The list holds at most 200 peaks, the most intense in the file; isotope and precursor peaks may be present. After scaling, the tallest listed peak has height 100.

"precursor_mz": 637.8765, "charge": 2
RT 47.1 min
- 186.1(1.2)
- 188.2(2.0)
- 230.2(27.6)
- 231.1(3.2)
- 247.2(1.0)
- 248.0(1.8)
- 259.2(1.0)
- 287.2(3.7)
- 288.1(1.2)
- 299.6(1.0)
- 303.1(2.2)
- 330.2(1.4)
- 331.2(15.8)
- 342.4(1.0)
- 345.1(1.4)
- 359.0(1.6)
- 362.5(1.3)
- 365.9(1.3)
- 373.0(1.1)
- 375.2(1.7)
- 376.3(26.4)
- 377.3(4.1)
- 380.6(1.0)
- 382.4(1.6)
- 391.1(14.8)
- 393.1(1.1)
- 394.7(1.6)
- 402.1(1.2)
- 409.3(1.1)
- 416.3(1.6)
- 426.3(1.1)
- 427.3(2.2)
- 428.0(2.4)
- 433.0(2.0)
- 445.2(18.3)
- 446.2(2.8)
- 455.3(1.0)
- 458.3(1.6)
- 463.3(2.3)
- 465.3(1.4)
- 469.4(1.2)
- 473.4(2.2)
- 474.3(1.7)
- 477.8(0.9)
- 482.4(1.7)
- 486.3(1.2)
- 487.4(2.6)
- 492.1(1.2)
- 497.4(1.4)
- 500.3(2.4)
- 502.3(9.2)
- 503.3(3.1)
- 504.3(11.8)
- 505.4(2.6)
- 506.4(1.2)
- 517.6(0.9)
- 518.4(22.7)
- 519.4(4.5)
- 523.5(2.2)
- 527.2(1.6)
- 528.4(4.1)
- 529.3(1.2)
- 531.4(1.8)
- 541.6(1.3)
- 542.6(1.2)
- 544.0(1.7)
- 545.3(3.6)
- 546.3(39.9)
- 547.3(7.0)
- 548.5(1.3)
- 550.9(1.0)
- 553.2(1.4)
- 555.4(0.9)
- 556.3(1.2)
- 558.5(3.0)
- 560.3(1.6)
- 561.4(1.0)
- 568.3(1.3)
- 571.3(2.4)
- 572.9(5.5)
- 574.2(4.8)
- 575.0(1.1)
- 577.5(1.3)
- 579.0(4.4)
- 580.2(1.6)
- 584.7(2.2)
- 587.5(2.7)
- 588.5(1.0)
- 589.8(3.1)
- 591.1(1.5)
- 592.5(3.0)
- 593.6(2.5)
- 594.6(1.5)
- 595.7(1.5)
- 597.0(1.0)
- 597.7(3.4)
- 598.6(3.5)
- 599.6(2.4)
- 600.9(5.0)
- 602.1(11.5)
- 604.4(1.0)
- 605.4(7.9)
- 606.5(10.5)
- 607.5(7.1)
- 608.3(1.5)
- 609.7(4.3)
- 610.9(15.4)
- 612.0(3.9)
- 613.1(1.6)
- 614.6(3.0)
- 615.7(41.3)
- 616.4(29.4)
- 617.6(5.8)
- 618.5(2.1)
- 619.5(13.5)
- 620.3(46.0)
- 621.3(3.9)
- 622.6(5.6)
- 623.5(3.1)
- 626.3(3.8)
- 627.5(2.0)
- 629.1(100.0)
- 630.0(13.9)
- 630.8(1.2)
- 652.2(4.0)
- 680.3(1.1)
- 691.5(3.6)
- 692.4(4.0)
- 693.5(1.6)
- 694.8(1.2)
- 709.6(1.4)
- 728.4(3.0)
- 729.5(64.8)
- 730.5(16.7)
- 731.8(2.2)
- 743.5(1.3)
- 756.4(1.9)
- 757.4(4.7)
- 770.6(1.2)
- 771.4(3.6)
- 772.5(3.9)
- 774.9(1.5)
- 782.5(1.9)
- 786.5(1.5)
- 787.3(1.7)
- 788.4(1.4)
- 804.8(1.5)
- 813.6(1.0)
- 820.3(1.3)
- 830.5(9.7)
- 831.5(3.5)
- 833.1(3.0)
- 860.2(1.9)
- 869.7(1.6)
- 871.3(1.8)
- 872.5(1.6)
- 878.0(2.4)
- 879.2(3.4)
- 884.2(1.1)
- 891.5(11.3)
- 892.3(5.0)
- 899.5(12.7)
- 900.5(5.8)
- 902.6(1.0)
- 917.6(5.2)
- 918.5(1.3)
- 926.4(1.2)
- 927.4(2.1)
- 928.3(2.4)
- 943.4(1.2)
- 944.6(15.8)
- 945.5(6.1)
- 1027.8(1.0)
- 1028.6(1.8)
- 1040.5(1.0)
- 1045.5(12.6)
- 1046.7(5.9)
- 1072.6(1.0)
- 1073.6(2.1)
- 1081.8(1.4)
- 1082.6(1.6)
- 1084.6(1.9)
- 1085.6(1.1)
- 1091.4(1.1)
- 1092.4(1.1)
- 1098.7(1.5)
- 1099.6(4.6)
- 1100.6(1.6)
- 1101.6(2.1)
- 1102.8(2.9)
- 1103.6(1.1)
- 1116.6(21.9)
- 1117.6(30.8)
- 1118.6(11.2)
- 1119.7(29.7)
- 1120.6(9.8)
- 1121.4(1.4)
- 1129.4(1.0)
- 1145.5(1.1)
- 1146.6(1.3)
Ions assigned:
a1+: 303.1
b1+: 331.2
y1+: 376.3
y1+ 13C: 377.3
b2-H2O+: 427.3
b2+: 445.2
b2+ 13C: 446.2
y2+: 504.3
y2+ 13C: 505.4
a3+: 518.4
b3+: 546.3
b3+ 13C: 547.3
b4-NH3+: 626.3
b4-NH3+ 13C: 627.5
parent-H2O++: 629.1
y4+: 729.5
y4+ 13C: 730.5
b5+: 771.4
y5+: 830.5
y5+ 13C: 831.5
b6+: 899.5
b6+ 13C: 900.5
y6+: 944.6
y6+ 13C: 945.5
Top hit: (tmt)-TNTPQQK(tmt) (95%)
Modifications: a TMT 6/10/11-plex tag on the N-terminus and a TMT 6/10/11-plex tag on K7
Calculated monoisotopic mass: 1273.7396 Da
Error: -0.9 ppm
Bonds covered: 5 of 6
Organism: Homo sapiens
Stretches of unproven order: P4-Q5

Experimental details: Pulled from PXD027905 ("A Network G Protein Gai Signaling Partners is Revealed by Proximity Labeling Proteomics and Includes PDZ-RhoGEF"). Biological source: Homo sapiens. Cleavage enzyme: trypsin. Mass spectrometer: Orbitrap Fusion. Fragmentation method: CID. The fragment scans are low resolution (about ±0.5 m/z).